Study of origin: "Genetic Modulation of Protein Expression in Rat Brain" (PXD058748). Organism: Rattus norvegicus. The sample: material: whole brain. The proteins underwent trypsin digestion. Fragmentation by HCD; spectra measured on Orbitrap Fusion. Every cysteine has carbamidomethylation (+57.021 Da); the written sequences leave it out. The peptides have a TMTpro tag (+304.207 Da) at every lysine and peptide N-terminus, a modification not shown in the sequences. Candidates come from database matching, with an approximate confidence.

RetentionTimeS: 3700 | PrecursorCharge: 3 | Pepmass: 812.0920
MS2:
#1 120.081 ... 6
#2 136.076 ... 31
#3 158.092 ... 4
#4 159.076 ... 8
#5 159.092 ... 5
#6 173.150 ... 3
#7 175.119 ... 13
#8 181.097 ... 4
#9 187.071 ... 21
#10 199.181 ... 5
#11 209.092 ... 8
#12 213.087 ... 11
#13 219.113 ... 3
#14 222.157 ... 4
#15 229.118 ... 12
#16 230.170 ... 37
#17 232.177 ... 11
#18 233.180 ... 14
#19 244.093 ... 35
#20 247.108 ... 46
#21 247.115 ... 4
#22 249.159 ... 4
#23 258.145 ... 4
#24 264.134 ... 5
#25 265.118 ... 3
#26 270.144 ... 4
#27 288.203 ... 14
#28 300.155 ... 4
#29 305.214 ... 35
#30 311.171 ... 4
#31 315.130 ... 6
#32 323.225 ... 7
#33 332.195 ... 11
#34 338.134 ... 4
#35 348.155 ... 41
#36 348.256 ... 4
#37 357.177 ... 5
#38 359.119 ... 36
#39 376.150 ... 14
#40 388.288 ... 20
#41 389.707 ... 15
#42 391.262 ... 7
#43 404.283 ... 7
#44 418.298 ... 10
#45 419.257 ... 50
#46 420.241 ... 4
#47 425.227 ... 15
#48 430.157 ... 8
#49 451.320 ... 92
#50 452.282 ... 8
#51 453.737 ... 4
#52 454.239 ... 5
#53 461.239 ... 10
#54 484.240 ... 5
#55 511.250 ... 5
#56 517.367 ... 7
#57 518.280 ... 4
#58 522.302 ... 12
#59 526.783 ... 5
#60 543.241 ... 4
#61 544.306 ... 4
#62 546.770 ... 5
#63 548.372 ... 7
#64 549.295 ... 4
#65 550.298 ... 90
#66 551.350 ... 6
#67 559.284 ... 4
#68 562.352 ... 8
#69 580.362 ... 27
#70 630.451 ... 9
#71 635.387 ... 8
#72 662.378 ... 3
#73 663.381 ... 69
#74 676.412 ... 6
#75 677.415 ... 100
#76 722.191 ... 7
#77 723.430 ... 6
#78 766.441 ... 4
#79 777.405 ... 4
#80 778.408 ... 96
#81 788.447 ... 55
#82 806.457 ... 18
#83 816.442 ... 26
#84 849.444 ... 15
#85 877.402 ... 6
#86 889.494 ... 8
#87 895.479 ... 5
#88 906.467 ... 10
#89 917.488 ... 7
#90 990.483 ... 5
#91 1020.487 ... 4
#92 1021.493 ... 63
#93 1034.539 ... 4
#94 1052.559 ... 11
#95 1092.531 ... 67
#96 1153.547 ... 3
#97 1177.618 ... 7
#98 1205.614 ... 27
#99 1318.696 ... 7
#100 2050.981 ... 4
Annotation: imm. Y (136.076) | int DA-CO (159.076) | int DA (187.071) | int ID (229.118) | int DAG (244.093) | int IDA (300.155) | whole tag (305.214) | int AGDA (315.130) | int IDAG (357.177) | int DAGD (359.119) | a1 (391.262) | b1 (419.257) | y1 (451.320) | a2 (522.302) | b2 (550.298) | y2-H2O (562.352) | y2 (580.362) | a3 (635.387) | b3 (663.381) | y3 (677.415) | b4 (778.408) | y4-H2O (788.447) | y4 (806.457) | b5 (849.444) | y5-CH4SO (889.494) | b6 (906.467) | b7 (1021.493) | y6-CH4SO (1052.559) | b8 (1092.531) | a9 (1177.618) | b9 (1205.614) | b10 (1318.696)
Proposed sequence: NMIDAGDALIYM[Oxidation]EPEK (90%)
Modified residues: oxidation on M12
Error: +5.1 ppm
Intensity explained: 65%
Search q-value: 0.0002
Protein's organism: Rattus norvegicus
Precursor neutral mass: 2433.254 Da
Stretches of unproven order: Y11-M12